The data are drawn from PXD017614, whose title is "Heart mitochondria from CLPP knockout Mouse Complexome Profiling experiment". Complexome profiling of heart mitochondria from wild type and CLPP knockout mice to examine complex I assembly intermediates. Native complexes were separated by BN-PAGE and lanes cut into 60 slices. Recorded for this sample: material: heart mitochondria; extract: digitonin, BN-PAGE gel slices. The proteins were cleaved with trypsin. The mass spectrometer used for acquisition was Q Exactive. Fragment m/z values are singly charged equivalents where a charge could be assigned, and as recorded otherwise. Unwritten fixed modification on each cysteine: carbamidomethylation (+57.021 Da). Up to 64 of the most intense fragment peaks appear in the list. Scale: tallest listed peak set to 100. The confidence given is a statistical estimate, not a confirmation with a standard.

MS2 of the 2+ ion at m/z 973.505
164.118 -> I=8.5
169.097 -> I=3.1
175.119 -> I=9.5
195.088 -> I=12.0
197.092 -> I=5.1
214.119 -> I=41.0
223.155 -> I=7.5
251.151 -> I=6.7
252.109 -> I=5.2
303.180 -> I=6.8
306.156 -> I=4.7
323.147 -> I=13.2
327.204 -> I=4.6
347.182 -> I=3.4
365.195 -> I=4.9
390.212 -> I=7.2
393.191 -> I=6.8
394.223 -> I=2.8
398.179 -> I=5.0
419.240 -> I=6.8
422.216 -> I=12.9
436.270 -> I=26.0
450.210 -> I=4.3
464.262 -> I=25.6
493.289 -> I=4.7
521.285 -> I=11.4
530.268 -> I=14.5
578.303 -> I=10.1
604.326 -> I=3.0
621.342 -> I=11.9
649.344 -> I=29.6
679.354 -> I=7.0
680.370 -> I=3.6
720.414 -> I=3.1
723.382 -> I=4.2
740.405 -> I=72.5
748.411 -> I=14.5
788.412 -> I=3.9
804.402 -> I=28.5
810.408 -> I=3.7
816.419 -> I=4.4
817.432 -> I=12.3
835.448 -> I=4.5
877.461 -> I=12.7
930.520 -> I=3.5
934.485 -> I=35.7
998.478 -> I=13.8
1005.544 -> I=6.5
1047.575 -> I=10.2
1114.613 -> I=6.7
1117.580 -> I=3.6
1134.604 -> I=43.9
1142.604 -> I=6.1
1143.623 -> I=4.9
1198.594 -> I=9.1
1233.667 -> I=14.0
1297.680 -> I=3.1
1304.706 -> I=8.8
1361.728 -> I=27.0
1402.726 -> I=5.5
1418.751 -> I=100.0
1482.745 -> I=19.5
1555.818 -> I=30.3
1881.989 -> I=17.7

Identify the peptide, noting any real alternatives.
VNIHGGAVSLGHPIGM(ox)SGAR (99%)

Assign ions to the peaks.
175.12 y1, 197.09 b2-17, 214.12 b2, 252.11 int. HGG, 303.18 y3, 323.15 int. HGGA, 327.20 b3, 365.20 int. NIH, 390.21 y4, 422.22 int. NIHG, 436.27 a4, 464.26 b4, 493.29 a5, 521.29 b5, 530.27 y6-64, 578.30 b6, 649.34 b7, 720.41 a8, 740.41 y8-64, 748.41 b8, 804.40 y8, 810.41 y17^2, 817.43 b9-18, 835.45 b9, 877.46 b19-18^2, 930.52 b10-18, 934.49 y10-64, 998.48 y10, 1005.54 b11, 1047.58 y11-64, 1114.61 a12, 1134.60 y12-64, 1142.60 b12, 1198.59 y12, 1233.67 y13-64, 1297.68 y13, 1304.71 y14-64, 1361.73 y15-64, 1418.75 y16-64, 1482.75 y16, 1555.82 y17-64

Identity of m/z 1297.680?
Identity of m/z 1297.680: y13 - the last 13 residues (VSLGHPIGMSGAR), charge 1+.